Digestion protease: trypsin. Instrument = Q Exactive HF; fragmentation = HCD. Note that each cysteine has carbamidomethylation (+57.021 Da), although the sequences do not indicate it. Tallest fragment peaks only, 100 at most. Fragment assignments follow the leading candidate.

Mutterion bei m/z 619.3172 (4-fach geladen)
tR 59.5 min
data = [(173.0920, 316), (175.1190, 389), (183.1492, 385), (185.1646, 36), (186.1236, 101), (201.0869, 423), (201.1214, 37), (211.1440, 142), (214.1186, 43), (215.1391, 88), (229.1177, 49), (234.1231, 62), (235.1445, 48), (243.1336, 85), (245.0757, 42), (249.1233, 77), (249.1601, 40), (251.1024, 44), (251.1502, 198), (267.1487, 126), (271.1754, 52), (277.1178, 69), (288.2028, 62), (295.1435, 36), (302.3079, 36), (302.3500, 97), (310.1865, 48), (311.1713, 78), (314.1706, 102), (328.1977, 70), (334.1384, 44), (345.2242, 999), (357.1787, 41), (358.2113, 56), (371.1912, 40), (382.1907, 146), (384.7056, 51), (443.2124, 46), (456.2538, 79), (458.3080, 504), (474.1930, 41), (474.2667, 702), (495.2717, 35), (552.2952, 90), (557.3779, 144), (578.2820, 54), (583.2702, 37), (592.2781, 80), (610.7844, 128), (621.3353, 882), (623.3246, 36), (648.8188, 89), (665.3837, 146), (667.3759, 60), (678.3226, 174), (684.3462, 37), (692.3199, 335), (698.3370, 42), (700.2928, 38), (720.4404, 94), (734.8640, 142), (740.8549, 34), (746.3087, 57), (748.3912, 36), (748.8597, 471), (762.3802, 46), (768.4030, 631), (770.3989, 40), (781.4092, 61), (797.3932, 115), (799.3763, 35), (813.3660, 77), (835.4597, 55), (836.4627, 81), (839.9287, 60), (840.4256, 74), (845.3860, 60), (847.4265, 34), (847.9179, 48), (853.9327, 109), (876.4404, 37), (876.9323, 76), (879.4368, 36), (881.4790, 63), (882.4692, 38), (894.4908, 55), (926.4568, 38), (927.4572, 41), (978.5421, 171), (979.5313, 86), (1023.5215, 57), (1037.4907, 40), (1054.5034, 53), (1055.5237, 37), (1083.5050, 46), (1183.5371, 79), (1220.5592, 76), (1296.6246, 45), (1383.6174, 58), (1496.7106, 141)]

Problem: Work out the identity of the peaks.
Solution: 175.1190 -> y1, 288.2028 -> y2, 345.2242 -> y3, 474.2667 -> y4, 621.3353 -> y5, 311.1713 -> y5 2+, 768.4030 -> y6, 384.7056 -> y6 2+, 881.4790 -> y7, 978.5421 -> y8, 201.0869 -> b2, 314.1706 -> b3, 443.2124 -> b4, 799.3763 -> b7, 1083.5050 -> b9, 1220.5592 -> b10, 610.7844 -> b10 2+, 1383.6174 -> b11, 692.3199 -> b11 2+, 1496.7106 -> b12, 748.8597 -> b12 2+, 797.3932 -> b13 2+, 853.9327 -> b14 2+, 927.4572 -> b15 2+, 271.1754 -> y2-NH3, 328.1977 -> y3-NH3, 456.2538 -> y4-H2O, 173.0920 -> a2, 183.1492 -> int. LP-CO, 201.1214 -> int. LD-CO, 211.1440 -> int. LP, 215.1391 -> int. EI-CO, 229.1177 -> int. LD, 243.1336 -> int. EI, 249.1233 -> int. FE-CO, 267.1487 -> int. FF-CO, 277.1178 -> int. FE, 295.1435 -> int. FF, 334.1384 -> int. FEG, 357.1787 -> int. QLD, 358.2113 -> int. PIF, 371.1912 -> int. IEQ

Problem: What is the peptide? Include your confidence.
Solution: AEIEQLDFHHYLPIFFEGLR (very high, 99%)

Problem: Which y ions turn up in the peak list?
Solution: y1, y2, y3, y4, y5, y6, y7 and y8.

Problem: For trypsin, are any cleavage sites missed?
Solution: Zero missed sites.

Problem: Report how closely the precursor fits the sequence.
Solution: Using the theoretical m/z of 619.3180, one obtains an error of -1.3 ppm.